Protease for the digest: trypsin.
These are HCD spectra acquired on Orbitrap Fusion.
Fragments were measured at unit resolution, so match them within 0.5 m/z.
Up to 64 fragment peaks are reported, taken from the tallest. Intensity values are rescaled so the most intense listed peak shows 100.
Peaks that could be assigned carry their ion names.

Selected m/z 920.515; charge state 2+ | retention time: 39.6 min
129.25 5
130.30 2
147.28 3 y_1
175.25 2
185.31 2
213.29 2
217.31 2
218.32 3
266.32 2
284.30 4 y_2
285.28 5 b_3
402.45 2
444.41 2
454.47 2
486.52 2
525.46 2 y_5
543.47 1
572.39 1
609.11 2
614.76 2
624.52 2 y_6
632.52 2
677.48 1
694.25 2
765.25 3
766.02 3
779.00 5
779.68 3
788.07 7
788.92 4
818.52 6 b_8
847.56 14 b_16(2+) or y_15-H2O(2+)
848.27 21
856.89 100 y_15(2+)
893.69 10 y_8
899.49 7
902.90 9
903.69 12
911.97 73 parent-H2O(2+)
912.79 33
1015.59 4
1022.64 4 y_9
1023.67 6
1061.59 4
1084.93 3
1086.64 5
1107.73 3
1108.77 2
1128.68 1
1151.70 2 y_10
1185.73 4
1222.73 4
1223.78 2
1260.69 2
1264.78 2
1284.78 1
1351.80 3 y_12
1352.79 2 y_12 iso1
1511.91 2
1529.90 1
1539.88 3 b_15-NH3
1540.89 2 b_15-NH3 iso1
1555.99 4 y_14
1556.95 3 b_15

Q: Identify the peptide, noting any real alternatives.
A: AGRGFSLEELRVAGIHK 0.99

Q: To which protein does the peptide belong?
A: Large ribosomal subunit protein eL13 (RPL13, P26373), residues 72 to 88.

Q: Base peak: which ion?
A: You are looking at y_15(2+) at m/z 856.89, which corresponds to the last 15 residues (RGFSLEELRVAGIHK), charge 2+.

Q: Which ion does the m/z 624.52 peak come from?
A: mz=624.52; ion=y_6; description=the last 6 residues (VAGIHK), charge 1+

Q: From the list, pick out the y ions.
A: y1, y2, y5, y6, y8, y9, y10, y12, y14 and y15.